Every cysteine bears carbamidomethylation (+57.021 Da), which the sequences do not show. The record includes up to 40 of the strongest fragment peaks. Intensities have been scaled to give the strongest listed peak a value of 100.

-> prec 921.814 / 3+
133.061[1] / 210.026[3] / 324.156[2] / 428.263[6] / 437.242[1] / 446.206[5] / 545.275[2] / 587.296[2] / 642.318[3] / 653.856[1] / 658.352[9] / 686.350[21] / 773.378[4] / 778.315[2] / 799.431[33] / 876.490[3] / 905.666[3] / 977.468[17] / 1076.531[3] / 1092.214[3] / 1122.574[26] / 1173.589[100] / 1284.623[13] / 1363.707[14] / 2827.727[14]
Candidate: RTELADLPPELAGVQPVGFDTEPGVR, probability 90%
Formula: C122H195N33O40
Monoisotopic mass: 2762.4239 Da
Cleavages seen: 11 of 25
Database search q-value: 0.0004
Source protein: AB hydrolase-1 domain-containing protein (CHLRE_12g540550v5, A0A2K3D6X9)
Residues: 66-91
Stretches of unproven order: R1-D6, P8-E10, L11-A12, V14-Q15, G18-F19, T21-E22, P23-R26
Fragment matches:
PPE internal 324.156
y4 428.263
LPPE internal 437.242
y11++ 587.296
y12-H2O++ 642.318
b12++ 653.856
y6 658.352
b6 686.350
y7 773.378
b7 799.431
y9 977.468
y10 1076.531
b10 1122.574
y11 1173.589
y12-NH3 1284.623
b13 1363.707

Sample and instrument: Sample source (organism): Chlamydomonas reinhardtii. Sample conditions: material: isolated lipid droplets; treatment: nitrogen starvation; genotype: wild type. For digestion, trypsin was used. The spectra were recorded on Q Exactive HF.